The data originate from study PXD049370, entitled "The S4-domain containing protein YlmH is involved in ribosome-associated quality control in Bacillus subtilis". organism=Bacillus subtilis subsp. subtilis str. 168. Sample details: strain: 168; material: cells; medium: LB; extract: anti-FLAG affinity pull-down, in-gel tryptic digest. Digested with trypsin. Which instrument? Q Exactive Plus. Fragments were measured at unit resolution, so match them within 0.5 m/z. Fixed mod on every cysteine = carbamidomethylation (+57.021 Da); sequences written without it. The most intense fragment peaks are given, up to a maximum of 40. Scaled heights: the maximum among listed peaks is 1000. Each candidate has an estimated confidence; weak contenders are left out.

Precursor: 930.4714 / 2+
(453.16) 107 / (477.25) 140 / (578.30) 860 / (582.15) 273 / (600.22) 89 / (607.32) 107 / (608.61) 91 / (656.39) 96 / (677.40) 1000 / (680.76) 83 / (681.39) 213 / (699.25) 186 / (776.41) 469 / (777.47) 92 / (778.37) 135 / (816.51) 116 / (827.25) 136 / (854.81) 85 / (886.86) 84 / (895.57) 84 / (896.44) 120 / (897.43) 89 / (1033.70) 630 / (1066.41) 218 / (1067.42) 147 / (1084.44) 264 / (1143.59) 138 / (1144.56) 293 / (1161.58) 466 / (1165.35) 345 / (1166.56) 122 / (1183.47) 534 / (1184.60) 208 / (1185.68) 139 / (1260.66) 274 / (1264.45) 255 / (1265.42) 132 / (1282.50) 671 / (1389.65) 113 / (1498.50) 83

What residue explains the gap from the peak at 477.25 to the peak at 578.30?
A residue mass of 101.05, that of threonine (T), matches the observed gap of 101.05.

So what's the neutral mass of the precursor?
Computed: 1858.928 Da. Method: (m/z − 1.00728) × 2.

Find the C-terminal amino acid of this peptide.
That is lysine (K).

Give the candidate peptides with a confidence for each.
EVNQEVQSGLVVTDNTK
Estimated confidence: 0.99

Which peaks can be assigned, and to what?
677.40 is y6+ | 578.30 is y5+ | 1282.50 is b12+ | 1033.70 is y10+ | 1183.47 is b11+ | 776.41 is y7+ | 1161.58 is y11+ | 1144.56 is y11-NH3+ | 1260.66 is y12+ | 582.15 is b5-H2O+ | 1084.44 is b10+ | 1066.41 is b10-H2O+ | 681.39 is b6-H2O+ | 1184.60 is b11+ iso1 | 699.25 is b6+ | 1067.42 is b10-H2O+ iso1 | 477.25 is y4+ | 1143.59 is y11-H2O+ | 827.25 is b7+ | 896.44 is b8-H2O+ | 816.51 is y15++ | 1389.65 is y13+ | 453.16 is b4-H2O+ | 777.47 is y7+ iso1 | 600.22 is b5+ | 1498.50 is b14+

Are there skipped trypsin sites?
None.

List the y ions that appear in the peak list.
y4, y5, y6, y7, y10, y11, y12, y13 and y15.

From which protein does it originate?
Methyl-accepting chemotaxis protein McpB (mcpB, P39215), residues 553 to 569.

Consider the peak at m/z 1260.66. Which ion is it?
m/z 1260.66: y12+, the last 12 residues (VQSGLVVTDNTK), charge 1+.